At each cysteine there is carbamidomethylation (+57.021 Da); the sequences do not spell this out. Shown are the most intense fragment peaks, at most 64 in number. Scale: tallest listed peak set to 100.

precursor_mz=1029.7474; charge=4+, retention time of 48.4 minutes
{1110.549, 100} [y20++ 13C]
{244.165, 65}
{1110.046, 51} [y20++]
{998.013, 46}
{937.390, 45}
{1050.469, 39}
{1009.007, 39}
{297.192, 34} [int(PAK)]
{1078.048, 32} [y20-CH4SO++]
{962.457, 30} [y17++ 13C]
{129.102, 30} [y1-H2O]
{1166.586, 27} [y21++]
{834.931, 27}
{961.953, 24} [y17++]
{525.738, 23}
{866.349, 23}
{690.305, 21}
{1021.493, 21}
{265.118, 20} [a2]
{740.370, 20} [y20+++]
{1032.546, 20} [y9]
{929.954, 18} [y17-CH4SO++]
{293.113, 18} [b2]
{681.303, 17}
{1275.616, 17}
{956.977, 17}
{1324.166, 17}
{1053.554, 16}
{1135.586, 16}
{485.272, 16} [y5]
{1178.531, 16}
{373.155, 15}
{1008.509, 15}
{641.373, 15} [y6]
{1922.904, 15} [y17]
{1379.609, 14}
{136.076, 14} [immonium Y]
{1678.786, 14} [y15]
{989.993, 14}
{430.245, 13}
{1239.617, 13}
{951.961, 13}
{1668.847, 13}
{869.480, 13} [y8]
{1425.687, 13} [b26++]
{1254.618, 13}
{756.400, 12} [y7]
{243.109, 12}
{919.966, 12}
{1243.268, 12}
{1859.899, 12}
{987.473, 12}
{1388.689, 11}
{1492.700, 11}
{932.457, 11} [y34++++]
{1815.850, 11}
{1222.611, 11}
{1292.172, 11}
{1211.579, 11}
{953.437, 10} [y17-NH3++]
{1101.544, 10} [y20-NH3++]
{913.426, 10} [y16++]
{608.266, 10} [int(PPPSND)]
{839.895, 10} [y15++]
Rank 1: YEPPPSNDEEALQNSILPAKPFPNSNSM[Oxidation]YIDRPPSGK, strong
Modified residues: oxidation on M28; Chemical formula: C181H275N47O61S; Precursor error: +0.6 ppm; Share of listed intensity explained: 46%; Bond coverage: 13 of 36; Protein match: Lymphocyte cytosolic protein 2 (LCP2, Q13094); Species: Homo sapiens; Precursor neutral mass: 4114.960 Da; Order taken from the database: Y1-E2, P4-I16, P18-K20, P23-N26, S27-M28, P33-K37

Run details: Source organism: Homo sapiens. A draft map of the human proteome built by deep proteomic profiling of 30 histologically normal human samples: 17 adult tissues, 7 fetal tissues and 6 purified primary blood cell types. Each sample was fractionated at protein level (SDS-PAGE gel) or peptide level (basic reversed-phase), and each fraction was analysed by high-resolution LC-MS/MS on two Orbitrap instruments. Conditions of this sample: clinical group: histologically normal; time: adult; material: natural killer cells; extract: basic reversed-phase peptide fractionation; method: basic reversed-phase fractionation, LTQ Orbitrap Elite; fraction: 03. MS2 fragmentation method: HCD.